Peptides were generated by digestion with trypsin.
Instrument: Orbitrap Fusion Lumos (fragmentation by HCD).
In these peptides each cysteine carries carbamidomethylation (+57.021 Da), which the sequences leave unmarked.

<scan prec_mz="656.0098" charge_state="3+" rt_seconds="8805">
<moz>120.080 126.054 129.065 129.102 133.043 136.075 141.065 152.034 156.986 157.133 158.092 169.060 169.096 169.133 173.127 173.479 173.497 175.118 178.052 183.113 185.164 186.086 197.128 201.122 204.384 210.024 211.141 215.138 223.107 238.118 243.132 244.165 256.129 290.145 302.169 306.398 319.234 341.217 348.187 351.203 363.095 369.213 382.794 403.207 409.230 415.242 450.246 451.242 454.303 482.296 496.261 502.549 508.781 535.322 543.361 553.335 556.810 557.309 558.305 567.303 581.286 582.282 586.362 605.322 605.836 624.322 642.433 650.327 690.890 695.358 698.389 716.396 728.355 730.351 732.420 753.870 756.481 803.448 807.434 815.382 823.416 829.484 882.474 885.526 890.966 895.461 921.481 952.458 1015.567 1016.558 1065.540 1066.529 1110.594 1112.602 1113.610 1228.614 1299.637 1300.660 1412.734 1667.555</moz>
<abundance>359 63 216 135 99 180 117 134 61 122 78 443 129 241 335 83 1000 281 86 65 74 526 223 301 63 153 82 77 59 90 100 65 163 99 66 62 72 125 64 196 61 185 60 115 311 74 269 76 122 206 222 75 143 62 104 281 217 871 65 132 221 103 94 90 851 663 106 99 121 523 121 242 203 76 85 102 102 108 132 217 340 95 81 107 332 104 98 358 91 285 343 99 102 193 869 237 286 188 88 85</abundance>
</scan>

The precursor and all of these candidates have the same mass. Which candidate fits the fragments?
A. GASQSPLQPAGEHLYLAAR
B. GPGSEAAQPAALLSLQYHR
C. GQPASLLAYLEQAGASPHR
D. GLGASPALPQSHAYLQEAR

C - GQPASLLAYLEQAGASPHR.

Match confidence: 0.99
Fragment ions: 175.12: y_1; 409.23: y_3; 496.26: y_4; 567.30: y_5; 624.32: y_6; 695.36: y_7; 348.19: y_7 2+; 823.42: y_8; 952.46: y_9; 1065.54: y_10; 1228.61: y_11; 1299.64: y_12; 650.33: y_12 2+; 1412.73: y_13; 890.97: y_17 2+; 186.09: b_2; 403.21: y_8-H2O 2+; 882.47: y_17-NH3 2+; 169.06: b_2-NH3; 158.09: a_2; 238.12: int PAS-H2O; 256.13: int PAS; 369.21: int PASL; 482.30: int PASLL; 553.34: int PASLLA; 136.08: imm(Y)